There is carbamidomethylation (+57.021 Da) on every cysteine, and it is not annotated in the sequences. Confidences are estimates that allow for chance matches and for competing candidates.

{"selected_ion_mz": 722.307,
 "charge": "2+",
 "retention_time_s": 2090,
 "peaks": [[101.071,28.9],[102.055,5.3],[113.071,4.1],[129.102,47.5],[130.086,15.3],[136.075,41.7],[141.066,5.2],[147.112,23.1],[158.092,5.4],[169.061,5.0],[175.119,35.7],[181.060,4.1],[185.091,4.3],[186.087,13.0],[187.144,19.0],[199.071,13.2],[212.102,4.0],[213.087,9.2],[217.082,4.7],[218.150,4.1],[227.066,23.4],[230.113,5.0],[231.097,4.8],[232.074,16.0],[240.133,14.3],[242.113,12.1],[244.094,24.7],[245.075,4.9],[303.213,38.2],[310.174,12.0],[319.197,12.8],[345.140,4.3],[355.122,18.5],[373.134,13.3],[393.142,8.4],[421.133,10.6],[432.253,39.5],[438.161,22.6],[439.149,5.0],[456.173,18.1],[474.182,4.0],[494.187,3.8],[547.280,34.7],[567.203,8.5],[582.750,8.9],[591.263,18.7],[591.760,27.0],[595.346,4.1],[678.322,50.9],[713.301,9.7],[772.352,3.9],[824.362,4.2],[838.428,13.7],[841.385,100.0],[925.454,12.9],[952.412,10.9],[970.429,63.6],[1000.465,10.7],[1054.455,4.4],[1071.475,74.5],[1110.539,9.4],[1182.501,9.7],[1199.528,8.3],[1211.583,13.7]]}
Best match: EDQTEYMDEKR
Assignment confidence: high
Modifications: none; Bond coverage: 9 of 10; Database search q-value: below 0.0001; Source protein: HSP90A (MEDL_57432, A0A8S3UNI6); Position in protein: 446-456; Taxon: Mytilus edulis; Order not fixed by the main ion series: E1-D2
Peak identities: 841.39 -> y6; 1071.48 -> y8; 970.43 -> y7; 678.32 -> y5; 136.08 -> immonium Y; 432.25 -> y3; 303.21 -> y2; 175.12 -> y1; 547.28 -> y4; 101.07 -> immonium Q; 591.76 -> y9-NH3++; 244.09 -> internal-DQ; 227.07 -> b2-H2O; 591.26 -> y9-H2O++; 355.12 -> b3-H2O; 456.17 -> b4-H2O; 373.13 -> b3; 952.41 -> y7-H2O; 1182.50 -> y9-NH3; 713.30 -> precursor-H2O++; 213.09 -> internal-TE-H2O; 1199.53 -> y9; 158.09 -> y1-NH3; 102.06 -> a1; 230.11 -> internal-QT; 245.08 -> b2; 231.10 -> internal-TE; 217.08 -> a2; 1054.46 -> y8-NH3; 345.14 -> a3; 824.36 -> y6-NH3; 474.18 -> b4; 212.10 -> internal-QT-H2O

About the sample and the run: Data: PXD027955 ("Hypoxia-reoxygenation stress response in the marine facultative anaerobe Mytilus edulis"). The sample comes from Mytilus edulis. Conditions of this sample: material: digestive gland mitochondria; extract: phosphoprotein enrichment; treatment: hypoxia-reoxygenation (10 min anoxia, 15 min reoxygenation). Enzymatic digestion was performed using trypsin. Note that the instrument was Q Exactive.